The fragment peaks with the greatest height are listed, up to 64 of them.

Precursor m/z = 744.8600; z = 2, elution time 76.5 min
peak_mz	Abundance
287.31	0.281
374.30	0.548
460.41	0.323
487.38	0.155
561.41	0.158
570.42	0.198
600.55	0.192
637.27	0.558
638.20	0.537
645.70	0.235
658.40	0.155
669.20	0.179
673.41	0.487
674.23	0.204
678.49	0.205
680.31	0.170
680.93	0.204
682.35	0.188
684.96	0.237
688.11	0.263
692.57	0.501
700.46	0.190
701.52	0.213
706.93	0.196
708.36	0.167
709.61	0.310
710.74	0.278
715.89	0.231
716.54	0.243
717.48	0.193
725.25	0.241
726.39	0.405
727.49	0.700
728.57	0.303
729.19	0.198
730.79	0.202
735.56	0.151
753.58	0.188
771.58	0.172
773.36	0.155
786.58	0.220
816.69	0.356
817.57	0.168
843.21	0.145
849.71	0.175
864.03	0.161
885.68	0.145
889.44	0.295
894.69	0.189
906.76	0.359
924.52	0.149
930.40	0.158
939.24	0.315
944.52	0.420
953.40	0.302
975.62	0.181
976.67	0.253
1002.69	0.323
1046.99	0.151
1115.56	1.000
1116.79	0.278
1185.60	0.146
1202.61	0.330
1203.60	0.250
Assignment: NVC(+57.02)LWDTLISPGN (secure)
Chemical formula: C65H101N17O21S
Calculated mass: 1487.7079 Da
Matched intensity: 29%
Cleavages seen: 6 of 12
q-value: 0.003
Neutral mass: 1487.705 Da
Peptide ends: one end was not made by the enzyme
Residues the ladder does not order: N1-C3, L8-S10, P11-N13
Fragment ions: 287.31 (y3), 374.30 (y4 or b3), 487.38 (y5 or b4), 600.55 (y6), 673.41 (b5), 674.23 (b5+i), 701.52 (y7), 816.69 (y8), 817.57 (y8+i), 889.44 (b7), 1002.69 (y9), 1115.56 (y10), 1185.60 (b10-NH3), 1202.61 (b10), 1203.60 (b10+i)

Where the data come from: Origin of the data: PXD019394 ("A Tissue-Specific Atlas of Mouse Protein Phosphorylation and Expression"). Taxon: Mus musculus. The sample: run type: fraction series; material: brain; extract: whole proteome, in-gel tryptic digest; fraction: 2. Digest: trypsin. The instrument in this experiment was LTQ Orbitrap; ions were fragmented by CID. Fragment tolerance: 0.5 m/z.